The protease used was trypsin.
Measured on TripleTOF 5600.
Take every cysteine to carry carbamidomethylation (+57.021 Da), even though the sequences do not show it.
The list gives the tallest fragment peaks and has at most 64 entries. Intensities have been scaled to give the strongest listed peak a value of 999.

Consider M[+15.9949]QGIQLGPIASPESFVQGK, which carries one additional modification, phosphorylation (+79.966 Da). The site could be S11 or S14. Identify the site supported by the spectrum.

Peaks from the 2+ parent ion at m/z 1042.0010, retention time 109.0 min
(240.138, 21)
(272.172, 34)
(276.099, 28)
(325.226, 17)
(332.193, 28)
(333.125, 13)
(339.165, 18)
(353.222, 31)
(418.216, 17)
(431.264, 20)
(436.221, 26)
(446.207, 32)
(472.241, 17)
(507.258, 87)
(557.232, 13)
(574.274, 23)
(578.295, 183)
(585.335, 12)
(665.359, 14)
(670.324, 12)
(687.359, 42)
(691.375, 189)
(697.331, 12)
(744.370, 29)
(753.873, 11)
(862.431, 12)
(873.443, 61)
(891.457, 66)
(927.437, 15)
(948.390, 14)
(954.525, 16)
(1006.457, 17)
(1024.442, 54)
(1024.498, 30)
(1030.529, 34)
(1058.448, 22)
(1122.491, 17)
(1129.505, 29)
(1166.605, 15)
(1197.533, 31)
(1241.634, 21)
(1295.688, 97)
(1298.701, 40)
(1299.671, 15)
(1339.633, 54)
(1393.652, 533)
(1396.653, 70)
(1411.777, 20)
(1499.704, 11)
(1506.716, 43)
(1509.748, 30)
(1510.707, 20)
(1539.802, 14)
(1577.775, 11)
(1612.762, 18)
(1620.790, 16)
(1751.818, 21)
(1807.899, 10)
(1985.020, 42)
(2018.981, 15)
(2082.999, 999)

Checked against y6 at 665.359 and y8 at 891.457: S11 fits, no fit for S14. The site is S11, that is, M[+15.9949]QGIQLGPIAS[+79.9663]PESFVQGK.

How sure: 0.99
Labelled peaks: 276.099 -> b2, 332.193 -> y3, 333.125 -> b3, 418.216 -> a4, 431.264 -> y4, 446.207 -> b4, 557.232 -> b5-NH3, 574.274 -> b5, 665.359 -> y6, 670.324 -> y12++, 687.359 -> b6, 744.370 -> b7, 873.443 -> y8-H2O, 891.457 -> y8, 954.525 -> b9, 1058.448 -> y9, 1129.505 -> y10, 1241.634 -> y12-H3PO4, 1339.633 -> y12, 1396.653 -> y13, 1411.777 -> y14-H3PO4, 1509.748 -> y14, 1539.802 -> y15-H3PO4, 1620.790 -> y15-NH3, 1751.818 -> b16, 1807.899 -> y17, 2082.999 -> precursor